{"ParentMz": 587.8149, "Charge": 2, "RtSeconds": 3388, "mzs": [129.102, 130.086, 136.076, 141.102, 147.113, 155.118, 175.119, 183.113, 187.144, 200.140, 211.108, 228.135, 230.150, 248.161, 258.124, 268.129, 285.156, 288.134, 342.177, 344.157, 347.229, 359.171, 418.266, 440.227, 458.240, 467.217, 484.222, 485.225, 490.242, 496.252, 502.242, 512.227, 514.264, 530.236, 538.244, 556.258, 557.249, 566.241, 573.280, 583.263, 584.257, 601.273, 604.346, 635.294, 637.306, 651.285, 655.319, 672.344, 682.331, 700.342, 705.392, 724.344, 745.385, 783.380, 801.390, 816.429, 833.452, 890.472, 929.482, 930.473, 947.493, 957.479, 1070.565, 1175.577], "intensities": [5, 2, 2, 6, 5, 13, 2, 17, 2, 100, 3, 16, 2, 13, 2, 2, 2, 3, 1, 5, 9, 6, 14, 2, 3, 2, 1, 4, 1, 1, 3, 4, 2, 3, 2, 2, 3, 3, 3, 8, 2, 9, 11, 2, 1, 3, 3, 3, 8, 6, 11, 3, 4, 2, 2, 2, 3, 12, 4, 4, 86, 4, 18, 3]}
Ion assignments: y1-H2O+ = 129.102, y1-NH3+ = 130.086, y1+ = 147.113, a2+ = 200.140, b2-NH3+ = 211.108, b2+ = 228.135, y2-H2O+ = 230.150, y2+ = 248.161, internal WA = 258.124, b3-NH3+ = 268.129, b3+ = 285.156, internal TW = 288.134, b4+ = 342.177, internal GGQT = 344.157, y3+ = 347.229, internal TWA = 359.171, y4+ = 418.266, internal TWAV = 458.240, y5+ = 604.346, y6+ = 705.392, y7-NH3+ = 816.429, y7+ = 833.452, y8+ = 890.472, y9-H2O+ = 929.482, y9-NH3+ = 930.473, y9+ = 947.493
Possible sequences:
- NIGGQTWAVTK - 0.99
Modifications: none; Molecular formula: C52H83N15O16; Precursor mass error: +0.9 ppm; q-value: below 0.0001; Precursor neutral mass: 1173.615 Da; Order taken from the database: N1-I2

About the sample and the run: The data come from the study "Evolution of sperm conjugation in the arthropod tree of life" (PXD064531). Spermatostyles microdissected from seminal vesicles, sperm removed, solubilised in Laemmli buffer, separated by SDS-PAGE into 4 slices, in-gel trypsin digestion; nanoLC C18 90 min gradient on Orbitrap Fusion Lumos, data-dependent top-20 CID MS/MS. Proteins were subjected to digestion with trypsin. The mass spectrometer was Orbitrap Fusion Lumos.